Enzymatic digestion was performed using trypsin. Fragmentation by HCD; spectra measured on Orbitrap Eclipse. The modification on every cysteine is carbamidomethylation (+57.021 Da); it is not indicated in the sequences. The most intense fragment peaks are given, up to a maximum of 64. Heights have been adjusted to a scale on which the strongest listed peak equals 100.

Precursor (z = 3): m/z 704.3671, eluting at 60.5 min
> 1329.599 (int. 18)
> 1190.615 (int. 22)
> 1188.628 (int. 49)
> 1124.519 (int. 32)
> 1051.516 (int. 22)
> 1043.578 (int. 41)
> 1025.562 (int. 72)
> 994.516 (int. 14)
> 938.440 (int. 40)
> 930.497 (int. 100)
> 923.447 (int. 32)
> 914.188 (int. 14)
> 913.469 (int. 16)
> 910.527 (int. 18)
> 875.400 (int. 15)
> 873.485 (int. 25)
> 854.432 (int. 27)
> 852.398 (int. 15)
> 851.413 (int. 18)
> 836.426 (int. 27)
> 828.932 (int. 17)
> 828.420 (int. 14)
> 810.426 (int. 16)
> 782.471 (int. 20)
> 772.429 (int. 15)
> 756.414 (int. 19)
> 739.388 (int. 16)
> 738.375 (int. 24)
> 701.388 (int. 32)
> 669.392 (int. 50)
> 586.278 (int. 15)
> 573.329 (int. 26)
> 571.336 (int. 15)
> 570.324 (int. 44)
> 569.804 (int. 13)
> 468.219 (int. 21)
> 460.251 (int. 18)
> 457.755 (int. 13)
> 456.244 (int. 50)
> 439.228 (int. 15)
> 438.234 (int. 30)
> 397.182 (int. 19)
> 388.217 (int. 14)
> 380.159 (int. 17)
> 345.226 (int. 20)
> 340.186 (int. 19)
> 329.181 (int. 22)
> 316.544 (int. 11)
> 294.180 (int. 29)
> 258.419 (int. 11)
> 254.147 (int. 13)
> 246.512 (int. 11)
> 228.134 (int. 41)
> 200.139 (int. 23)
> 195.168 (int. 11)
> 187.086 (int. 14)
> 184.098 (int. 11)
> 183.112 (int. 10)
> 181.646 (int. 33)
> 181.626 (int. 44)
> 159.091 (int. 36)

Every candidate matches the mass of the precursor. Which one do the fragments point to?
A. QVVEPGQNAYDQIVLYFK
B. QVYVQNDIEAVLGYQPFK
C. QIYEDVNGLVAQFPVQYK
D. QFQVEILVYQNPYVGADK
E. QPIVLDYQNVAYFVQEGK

Answer: A
In terms of matched b and y ions, the counts are 13 for A, 3 for B, 1 for C, 0 for D and 0 for E.

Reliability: very strong, 99%
Fragment annotation: 1025.562: y8, 669.392: y5, 456.244: b4, 1188.628: y9, 570.324: y4, 228.134: b2, 923.447: b9, 438.234: b4-H2O, 294.180: y2, 738.375: b7, 200.139: a2, 468.219: int PGQNA, 782.471: y6, 397.182: int PGQN, 910.527: y7, 1329.599: b12, 828.420: y14(2+)